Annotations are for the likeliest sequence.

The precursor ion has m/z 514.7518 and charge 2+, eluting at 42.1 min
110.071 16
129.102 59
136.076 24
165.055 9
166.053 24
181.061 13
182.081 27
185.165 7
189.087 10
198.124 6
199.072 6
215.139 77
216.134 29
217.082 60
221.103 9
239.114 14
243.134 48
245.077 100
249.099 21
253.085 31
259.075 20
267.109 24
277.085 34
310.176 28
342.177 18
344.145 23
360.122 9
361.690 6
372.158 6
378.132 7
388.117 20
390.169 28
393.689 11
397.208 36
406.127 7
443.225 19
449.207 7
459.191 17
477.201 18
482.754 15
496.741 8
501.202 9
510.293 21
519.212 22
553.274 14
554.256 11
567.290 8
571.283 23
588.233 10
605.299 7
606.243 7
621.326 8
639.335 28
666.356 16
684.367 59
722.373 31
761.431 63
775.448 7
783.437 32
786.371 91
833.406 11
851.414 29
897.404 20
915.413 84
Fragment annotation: {"imm(Y)": 136.076, "y1": 182.081, "a2": 215.139, "b2": 243.134, "y2": 310.176, "y6-64^2+": 361.690, "b3-18": 372.158, "int. EM(ox)E-18": 388.117, "b3": 390.169, "y6^2+": 393.689, "y3": 397.208, "int. EM(ox)E": 406.127, "y7-18^2+": 449.207, "int. M(ox)ELS": 477.201, "precursor-64^2+": 482.754, "b4-18": 501.202, "y4": 510.293, "b4": 519.212, "y5-18": 621.326, "y5": 639.335, "y6-64": 722.373, "y6": 786.371, "y7-64": 851.414, "y7-18": 897.404, "y7": 915.413}
Candidate sequences:
- IEM(ox)ELSKY | 0.99
PTMs: oxidation on M3
Calculated monoisotopic mass: 1027.4896 Da
Precursor mass error: -0.5 ppm
Intensity explained: 45%
Bonds covered: 7 of 7
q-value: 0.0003
Order taken from the database: none

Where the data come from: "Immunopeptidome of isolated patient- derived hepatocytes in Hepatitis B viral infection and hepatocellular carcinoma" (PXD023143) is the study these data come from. Source organism: Homo sapiens. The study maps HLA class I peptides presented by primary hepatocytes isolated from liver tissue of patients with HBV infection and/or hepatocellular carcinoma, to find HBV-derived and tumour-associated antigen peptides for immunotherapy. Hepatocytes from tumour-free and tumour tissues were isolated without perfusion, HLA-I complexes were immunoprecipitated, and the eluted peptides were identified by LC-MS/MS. The sample: extract: HLA-I bound peptides (immunoprecipitation). Protease digestion: not performed. Instrument: Orbitrap Fusion Lumos, HCD.